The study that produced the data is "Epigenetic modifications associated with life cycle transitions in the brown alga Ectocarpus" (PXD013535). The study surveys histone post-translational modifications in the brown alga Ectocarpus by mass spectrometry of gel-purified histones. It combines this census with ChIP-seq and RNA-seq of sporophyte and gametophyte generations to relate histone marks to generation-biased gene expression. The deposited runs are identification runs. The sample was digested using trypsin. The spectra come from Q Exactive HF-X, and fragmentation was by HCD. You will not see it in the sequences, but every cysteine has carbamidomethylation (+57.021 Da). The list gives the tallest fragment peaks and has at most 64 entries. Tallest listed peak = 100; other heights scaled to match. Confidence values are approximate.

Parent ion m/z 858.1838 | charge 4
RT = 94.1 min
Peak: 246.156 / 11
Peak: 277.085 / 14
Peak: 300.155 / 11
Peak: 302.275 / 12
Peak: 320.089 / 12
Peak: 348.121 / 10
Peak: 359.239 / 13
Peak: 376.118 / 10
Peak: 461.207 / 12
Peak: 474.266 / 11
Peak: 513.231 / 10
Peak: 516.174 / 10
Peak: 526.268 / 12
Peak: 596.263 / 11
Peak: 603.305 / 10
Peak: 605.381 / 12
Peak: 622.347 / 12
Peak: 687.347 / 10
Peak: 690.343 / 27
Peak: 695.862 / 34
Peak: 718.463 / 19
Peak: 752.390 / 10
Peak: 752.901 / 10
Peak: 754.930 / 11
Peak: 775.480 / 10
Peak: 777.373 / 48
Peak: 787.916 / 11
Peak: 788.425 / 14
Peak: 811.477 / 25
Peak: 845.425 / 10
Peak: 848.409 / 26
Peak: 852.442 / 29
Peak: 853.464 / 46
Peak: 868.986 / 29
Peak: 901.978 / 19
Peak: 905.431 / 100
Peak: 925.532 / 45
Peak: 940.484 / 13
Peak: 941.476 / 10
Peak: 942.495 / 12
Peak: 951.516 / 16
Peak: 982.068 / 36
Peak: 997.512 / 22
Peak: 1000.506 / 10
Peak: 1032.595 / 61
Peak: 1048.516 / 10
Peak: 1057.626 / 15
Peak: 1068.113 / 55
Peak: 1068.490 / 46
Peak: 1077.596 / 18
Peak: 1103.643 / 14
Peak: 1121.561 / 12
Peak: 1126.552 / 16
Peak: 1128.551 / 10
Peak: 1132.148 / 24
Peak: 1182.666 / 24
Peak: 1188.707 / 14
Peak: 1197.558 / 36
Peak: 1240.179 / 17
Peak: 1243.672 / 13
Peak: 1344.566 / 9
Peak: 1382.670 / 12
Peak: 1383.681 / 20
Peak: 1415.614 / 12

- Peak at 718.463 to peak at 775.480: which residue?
  A residue mass of 57.021, that of glycine (G), matches the observed gap of 57.017.

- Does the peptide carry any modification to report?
  Yes, the following: oxidation on M14 and oxidation on M22.

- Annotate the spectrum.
  y2 +AR	246.156
y3 +I	359.239
y4 +D	474.266
y5 +E	603.305
y6 +S	690.343
y7 +S	777.373
y8 +A	848.409
y9 +G	905.431
y10 +Y	1068.490
y11 +E	1197.558
y12 +M(ox)	1344.566
y13 +A	1415.614
b6	605.381
b7 +L	718.463
b8 +G	775.480
b11 +PNA	1057.626
b13 +GE	1243.672
b13 2+	622.347
b14 2+ +M(ox)	695.862
b15 2+ +I	752.390
b16 2+ +A	787.916
b17 2+ +E	852.442
b18 2+ +V	901.978
b19 2+ +V	951.516
b14-NH3 2+	687.347
b19-H2O 2+	942.495
EM(ox) internal	277.085
AEV internal	300.155
AM(ox)E internal	348.121
EM(ox)IA internal	461.207
b16 2+ 13C	788.425

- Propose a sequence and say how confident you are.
  ILGAHILGPNAGEM(ox)IAEVVLAM(ox)EYGASSEDIAR
Match confidence: 99%
Close rivals: none

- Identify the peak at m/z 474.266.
  m/z 474.266 corresponds to y4, i.e. the last 4 residues (DIAR), charge 1+.